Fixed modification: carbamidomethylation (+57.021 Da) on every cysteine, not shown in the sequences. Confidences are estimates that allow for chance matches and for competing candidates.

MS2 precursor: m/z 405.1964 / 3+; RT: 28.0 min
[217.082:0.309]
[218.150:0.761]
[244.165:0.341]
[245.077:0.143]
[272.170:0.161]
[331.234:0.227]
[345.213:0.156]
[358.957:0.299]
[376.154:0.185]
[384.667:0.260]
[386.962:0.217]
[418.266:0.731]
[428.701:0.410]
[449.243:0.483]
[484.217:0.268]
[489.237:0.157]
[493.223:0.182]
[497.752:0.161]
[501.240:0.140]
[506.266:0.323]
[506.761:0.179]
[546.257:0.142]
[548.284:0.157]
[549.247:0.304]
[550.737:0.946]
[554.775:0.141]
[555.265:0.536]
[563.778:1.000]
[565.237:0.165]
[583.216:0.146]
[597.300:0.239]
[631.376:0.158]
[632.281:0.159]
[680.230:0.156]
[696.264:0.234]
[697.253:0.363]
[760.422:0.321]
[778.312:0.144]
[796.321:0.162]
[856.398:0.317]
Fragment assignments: y2 218.150, y3 331.234, y4 418.266, y6 631.376, y7 760.422, y8^2 449.243, y9^2 506.266, y10^2 563.778, b5 583.216, b6 697.253, b7 796.321, y9-NH3^2 497.752, y10-H2O^2 554.775, y10-NH3^2 555.265, b6-NH3 680.230, b7-H2O 778.312
First choice: SN[+0.9840]NHENVSLAK 0.60; else SNN[+0.9840]HENVSLAK 0.40
Localization is not certain.
From protein: YTH domain-containing protein 1 (YTHDC1, Q96MU7); Residues: 362-372; Species: Homo sapiens; Measured neutral mass: 1212.567 Da

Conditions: Sample origin: Homo sapiens. Experimental condition: run type: fraction series; material: cell lysate tryptic digest; method: 2D SCX-RP UHPLC-MS/MS, long gradients; fraction: SCX 20 mM salt step. Proteins were cut into peptides with trypsin. Spectra were acquired by HCD fragmentation.